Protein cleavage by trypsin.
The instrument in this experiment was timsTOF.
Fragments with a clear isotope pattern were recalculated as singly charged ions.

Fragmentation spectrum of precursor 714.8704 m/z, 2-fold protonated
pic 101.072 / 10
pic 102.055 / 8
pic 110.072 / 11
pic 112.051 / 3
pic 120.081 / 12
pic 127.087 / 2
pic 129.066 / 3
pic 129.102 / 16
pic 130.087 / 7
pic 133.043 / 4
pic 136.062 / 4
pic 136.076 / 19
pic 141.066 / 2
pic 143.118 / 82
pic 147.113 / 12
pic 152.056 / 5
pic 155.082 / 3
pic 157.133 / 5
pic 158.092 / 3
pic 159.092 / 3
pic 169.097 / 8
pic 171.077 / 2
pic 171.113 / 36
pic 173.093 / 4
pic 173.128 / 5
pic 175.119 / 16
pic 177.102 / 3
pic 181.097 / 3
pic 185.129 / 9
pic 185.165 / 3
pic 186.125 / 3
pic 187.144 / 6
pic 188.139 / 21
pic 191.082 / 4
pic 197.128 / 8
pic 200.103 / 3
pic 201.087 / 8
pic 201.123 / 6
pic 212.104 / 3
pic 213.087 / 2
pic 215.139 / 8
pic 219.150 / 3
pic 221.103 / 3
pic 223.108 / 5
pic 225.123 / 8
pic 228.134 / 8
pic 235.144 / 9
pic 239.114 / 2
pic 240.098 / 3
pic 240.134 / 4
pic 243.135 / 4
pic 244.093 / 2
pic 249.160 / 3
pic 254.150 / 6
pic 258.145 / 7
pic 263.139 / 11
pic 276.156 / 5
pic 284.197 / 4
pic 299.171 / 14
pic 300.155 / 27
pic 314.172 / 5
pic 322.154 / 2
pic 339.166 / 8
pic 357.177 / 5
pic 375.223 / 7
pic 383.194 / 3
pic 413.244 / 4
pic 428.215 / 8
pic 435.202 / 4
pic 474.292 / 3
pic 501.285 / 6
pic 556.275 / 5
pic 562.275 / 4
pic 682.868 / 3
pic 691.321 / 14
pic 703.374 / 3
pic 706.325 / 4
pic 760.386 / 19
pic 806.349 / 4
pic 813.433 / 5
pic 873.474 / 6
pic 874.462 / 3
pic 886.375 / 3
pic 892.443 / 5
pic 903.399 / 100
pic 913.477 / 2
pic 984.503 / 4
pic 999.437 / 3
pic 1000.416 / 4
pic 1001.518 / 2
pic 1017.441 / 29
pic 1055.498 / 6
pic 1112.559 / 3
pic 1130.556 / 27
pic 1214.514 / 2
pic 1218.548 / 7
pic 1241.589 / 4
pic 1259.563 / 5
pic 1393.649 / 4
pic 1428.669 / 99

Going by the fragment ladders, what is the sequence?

The 2+ precursor ion, m/z 714.8704, has neutral mass 1427.726 Da.

y series from the C-terminal end, starting value H2O + H+ (19.018):
y1 147.113: +128.095 = K
y2 276.156: +129.043 = E
y3 375.223: +99.067 = V
y4 474.292: +99.069 = V
y6 703.374: +229.082 = a gap, perhaps D + N
y7 760.386: +57.012 = G
y8 873.474: +113.088 = L/I
y9 1001.518: +128.044 = Q
y10 1130.556: +129.038 = E
Last y ion to whole peptide (MH+): 298.18 = a gap that this step does not resolve

b series (read from the N-terminus; start 1.007, a proton):
b1 171.113: +170.106 = L/I with the terminal +57.02
b2 299.171: +128.058 = Q
b3 428.215: +129.044 = E
b4 556.275: +128.060 = Q

So far the sequence reads [Carbamidomethyl]-LQEQLG[gap 229.082]VVEK, with masses in place of the unread parts. Mass does not tell L from I, so L stands for either.

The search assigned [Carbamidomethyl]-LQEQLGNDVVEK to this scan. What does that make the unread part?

229.082 = ND (calculated 229.070)
Calculated mass 1427.726 Da; observed 1427.726 Da.

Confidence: 90%
Assigned peaks: imm. Q = 101.072 | imm. E = 102.055 | y1-H2O = 129.102 | y1-NH3 = 130.087 | a1 = 143.118 | y1 = 147.113 | b1 = 171.113 | y2-H2O = 258.145 | y2 = 276.156 | b2 = 299.171 | int. DVV = 314.172 | y3 = 375.223 | b3 = 428.215 | y4 = 474.292 | b4 = 556.275 | y6 = 703.374 | y7 = 760.386 | y8 = 873.474 | y9-NH3 = 984.503 | y9 = 1001.518 | y10-H2O = 1112.559 | y10 = 1130.556 | y11-NH3 = 1241.589